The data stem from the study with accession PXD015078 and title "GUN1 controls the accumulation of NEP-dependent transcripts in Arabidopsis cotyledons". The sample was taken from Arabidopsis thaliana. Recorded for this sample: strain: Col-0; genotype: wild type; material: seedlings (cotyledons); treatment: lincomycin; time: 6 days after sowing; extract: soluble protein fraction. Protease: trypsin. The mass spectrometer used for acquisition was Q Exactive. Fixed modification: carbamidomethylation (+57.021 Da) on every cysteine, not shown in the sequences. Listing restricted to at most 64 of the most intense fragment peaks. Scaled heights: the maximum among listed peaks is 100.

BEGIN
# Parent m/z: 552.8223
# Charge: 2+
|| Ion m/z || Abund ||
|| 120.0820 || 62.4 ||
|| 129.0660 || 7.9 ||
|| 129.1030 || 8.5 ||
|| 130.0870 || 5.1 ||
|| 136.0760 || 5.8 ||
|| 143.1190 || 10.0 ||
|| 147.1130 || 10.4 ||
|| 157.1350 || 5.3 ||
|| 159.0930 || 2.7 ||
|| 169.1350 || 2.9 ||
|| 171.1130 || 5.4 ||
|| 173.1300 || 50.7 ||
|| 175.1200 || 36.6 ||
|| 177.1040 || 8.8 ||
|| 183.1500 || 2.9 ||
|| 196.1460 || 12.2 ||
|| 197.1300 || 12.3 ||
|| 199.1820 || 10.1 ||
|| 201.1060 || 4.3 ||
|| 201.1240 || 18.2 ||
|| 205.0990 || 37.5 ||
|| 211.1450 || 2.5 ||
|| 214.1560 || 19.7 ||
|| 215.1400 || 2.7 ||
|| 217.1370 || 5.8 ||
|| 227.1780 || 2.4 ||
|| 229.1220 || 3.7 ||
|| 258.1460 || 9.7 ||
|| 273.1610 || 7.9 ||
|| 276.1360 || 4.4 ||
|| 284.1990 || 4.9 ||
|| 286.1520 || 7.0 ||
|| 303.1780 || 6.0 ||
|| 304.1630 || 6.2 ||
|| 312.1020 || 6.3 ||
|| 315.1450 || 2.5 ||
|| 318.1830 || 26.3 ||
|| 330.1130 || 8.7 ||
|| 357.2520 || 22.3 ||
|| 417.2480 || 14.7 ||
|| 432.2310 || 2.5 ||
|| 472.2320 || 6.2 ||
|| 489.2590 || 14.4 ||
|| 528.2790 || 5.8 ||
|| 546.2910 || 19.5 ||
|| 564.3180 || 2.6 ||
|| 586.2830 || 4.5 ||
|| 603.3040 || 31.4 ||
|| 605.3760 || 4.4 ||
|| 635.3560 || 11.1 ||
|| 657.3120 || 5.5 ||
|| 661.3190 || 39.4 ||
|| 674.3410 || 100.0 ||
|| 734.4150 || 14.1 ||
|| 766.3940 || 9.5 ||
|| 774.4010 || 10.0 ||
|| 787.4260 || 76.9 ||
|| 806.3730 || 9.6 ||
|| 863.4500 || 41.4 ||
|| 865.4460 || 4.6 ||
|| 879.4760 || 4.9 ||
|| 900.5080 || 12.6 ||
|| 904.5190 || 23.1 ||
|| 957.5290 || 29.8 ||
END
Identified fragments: {"y_1": 147.1130, "y_3": 357.2520, "y_5": 605.3760, "y_6": 734.4150, "y_8": 904.5190, "b_2": 201.1240, "b_3": 258.1460, "y_1-H2O": 129.1030, "y_1-NH3": 130.0870, "a_2": 173.1300, "int(LGI)": 284.1990, "imm. F": 120.0820}
Call: SLGIEFTPIK 99%
Chemical formula: C52H85N11O15; Calculated monoisotopic mass: 1103.6227 Da; Precursor error: +6.7 ppm; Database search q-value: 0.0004